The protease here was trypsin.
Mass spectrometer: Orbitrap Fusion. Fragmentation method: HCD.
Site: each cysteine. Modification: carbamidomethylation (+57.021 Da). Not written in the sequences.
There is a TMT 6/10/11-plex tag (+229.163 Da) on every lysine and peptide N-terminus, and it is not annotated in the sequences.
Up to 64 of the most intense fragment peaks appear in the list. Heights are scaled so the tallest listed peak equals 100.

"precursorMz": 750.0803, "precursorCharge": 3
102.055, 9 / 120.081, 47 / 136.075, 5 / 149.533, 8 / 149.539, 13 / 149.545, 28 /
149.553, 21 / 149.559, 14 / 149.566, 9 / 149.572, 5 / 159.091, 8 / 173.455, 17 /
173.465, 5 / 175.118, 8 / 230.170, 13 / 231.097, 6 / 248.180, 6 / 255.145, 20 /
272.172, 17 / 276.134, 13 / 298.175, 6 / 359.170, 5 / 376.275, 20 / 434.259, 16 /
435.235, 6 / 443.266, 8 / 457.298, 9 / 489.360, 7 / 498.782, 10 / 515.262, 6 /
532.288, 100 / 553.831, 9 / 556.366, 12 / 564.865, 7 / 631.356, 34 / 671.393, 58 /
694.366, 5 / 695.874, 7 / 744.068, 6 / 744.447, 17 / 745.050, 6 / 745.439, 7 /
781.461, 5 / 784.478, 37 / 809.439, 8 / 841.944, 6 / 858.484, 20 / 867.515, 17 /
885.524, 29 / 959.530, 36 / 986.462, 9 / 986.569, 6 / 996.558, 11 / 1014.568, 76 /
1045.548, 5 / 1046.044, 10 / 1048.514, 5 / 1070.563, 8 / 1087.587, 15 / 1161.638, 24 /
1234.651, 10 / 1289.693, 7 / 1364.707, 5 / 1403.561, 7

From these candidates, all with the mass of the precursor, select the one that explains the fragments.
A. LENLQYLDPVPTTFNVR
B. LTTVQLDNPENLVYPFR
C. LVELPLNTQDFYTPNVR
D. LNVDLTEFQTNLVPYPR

D fits best. For the b and y ions, the match counts are 1 for A, 1 for B, 1 for C and 18 for D.

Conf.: almost certain
Fragment assignments: 532.29 y4, 1014.57 b7, 671.39 b4, 120.08 imm F, 784.48 b5, 959.53 y8, 631.36 y5, 885.52 b6, 1161.64 b8, 858.48 y7, 255.15 y2-NH3, 867.52 b6-H2O, 744.45 y6, 272.17 y2, 1087.59 y9, 230.17 tag ion, 276.13 int FQ, 556.37 b3, 996.56 b7-H2O, 1234.65 y10, 457.30 b2, 102.06 imm E, 175.12 y1, 1070.56 y9-NH3, 1289.69 b9, 231.10 int TE, 986.57 a7, 744.07 parent-H2O+++, 435.24 y3, 515.26 y4-NH3, 136.08 imm Y